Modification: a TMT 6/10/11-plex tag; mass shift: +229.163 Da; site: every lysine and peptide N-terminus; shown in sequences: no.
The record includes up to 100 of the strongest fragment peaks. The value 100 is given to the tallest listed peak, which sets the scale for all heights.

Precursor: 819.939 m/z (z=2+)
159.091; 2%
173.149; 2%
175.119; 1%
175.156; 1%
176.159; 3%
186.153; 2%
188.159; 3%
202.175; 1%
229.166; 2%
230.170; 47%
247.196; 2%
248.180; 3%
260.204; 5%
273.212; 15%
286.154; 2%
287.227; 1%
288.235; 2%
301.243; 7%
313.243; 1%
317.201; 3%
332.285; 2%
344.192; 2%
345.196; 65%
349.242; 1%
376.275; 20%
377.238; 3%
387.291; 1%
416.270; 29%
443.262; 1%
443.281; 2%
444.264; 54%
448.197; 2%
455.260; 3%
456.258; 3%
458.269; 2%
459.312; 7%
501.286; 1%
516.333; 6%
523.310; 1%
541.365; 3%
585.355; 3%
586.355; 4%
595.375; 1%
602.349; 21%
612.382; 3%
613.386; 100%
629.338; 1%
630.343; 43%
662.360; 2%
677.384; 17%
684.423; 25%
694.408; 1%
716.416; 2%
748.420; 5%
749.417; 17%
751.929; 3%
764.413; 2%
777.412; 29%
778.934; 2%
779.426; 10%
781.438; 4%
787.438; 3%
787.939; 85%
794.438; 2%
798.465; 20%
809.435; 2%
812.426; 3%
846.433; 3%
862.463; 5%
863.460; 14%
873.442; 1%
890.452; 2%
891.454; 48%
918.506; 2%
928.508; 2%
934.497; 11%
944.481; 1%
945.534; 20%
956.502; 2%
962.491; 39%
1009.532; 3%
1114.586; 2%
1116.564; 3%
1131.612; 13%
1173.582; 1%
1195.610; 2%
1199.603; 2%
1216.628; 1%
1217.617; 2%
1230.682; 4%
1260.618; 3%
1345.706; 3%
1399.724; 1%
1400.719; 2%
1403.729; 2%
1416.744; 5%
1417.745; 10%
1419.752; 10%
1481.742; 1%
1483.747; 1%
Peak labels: 376.275 y1 +K; 523.310 y2 +M(ox); 677.384 y4 +PG; 748.420 y5 +A; 862.463 y6 +N; 1009.532 y7 +F; 1195.610 y8 +W; 345.196 b1 +D; 444.264 b2 +V; 630.343 b3 +W; 777.412 b4 +F; 891.454 b5 +N; 962.491 b6 +A; 1116.564 b8 +PG; 459.312 y2-CH4SO; 516.333 y3-CH4SO; 613.386 y4-CH4SO; 684.423 y5-CH4SO; 798.465 y6-CH4SO; 945.534 y7-CH4SO; 1131.612 y8-CH4SO; 1230.682 y9-CH4SO; 873.442 b5-H2O; 944.481 b6-H2O; 1199.603 b9-CH4SO; 317.201 a1; 416.270 a2; 602.349 a3; 749.417 a4; 863.460 a5; 934.497 a6; 787.939 prec-CH4SO^2; 286.154 internal VW; 448.197 internal WFN; 159.091 imm(W); 230.170 tag ion
Matches:
#1 DVWFNAPGM(ox)K | 0.99
Modifications: oxidation on M9
Molecular formula: C70[13C]8H117N15[15N]2O19S
Calculated monoisotopic mass: 1637.8641 Da
Intensity explained: 81%
Bond coverage: 8 of 9
Protein: NADH dehydrogenase [ubiquinone] 1 alpha subcomplex subunit 10, mitochondrial (ND-42, P91929)
Protein positions: 372-381
Protein's organism: Drosophila melanogaster
Precursor neutral mass: 1637.863 Da
Residues whose order the peaks leave open: P7-G8

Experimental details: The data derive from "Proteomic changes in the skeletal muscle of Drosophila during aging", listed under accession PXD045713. In terms of species, the sample is from Drosophila melanogaster. Experimental condition: run type: fraction series; strain: w1118; material: thorax (skeletal muscle), male; mixed conditions: age 1 week and 8 weeks; fraction: 3. Digestion of the proteins employed trypsin. Note that the data were acquired on Orbitrap Fusion with HCD fragmentation.